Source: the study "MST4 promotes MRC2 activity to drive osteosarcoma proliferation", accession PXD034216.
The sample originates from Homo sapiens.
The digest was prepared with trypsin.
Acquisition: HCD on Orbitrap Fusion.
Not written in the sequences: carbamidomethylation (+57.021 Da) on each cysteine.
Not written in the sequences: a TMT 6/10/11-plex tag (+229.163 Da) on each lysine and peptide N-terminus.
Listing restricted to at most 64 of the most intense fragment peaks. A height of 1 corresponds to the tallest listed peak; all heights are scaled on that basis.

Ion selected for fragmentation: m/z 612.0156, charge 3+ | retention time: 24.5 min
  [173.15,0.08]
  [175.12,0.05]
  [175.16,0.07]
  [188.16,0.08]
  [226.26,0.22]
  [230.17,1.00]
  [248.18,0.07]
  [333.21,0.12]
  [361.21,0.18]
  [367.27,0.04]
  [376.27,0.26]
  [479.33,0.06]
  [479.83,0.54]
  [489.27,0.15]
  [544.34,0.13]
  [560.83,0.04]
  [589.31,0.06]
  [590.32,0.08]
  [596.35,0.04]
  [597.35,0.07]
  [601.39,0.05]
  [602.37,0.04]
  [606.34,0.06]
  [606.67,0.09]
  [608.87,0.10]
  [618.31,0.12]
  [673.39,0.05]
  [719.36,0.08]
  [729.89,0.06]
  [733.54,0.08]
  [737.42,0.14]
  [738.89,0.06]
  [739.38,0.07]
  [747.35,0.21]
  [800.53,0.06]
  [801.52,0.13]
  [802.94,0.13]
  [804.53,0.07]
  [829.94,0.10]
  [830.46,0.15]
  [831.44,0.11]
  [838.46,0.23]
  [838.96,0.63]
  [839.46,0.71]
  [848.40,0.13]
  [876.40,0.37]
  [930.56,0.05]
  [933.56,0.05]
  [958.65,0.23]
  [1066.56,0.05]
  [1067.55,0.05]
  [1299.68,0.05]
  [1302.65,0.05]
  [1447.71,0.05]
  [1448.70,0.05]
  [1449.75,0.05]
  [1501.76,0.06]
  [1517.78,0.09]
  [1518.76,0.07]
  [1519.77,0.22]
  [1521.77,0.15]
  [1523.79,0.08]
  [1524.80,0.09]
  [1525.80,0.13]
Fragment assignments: intact tag (230.17), a1 (333.21), b1 (361.21), y2^2 (367.27), y1 (376.27), y4^2 (479.83), b2 (489.27), y5^2 (544.34), a3 (590.32), precursor-NH3^3 (606.34), precursor-NH3^3 13C (606.67), y6^2 (608.87), b3 (618.31), y7^2 (673.39), a4 (719.36), b8^2 (729.89), y2 (733.54), y8^2 (737.42), b4 (747.35), a5 (848.40), b5 (876.40), y4 (958.65)
Likeliest peptide: MQEEEPQKK 0.99
Mods: only the fixed ones | Formula: C71[13C]12H139N16[15N]3O24S | Theoretical neutral mass: 1833.0275 Da | Error: -1.4 ppm | Intensity explained: 47% | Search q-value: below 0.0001 | Protein: Intersectin-2 (ITSN2, Q9NZM3) | Position in protein: 350-358 | Protein's organism: Homo sapiens | Precursor neutral mass: 1833.025 Da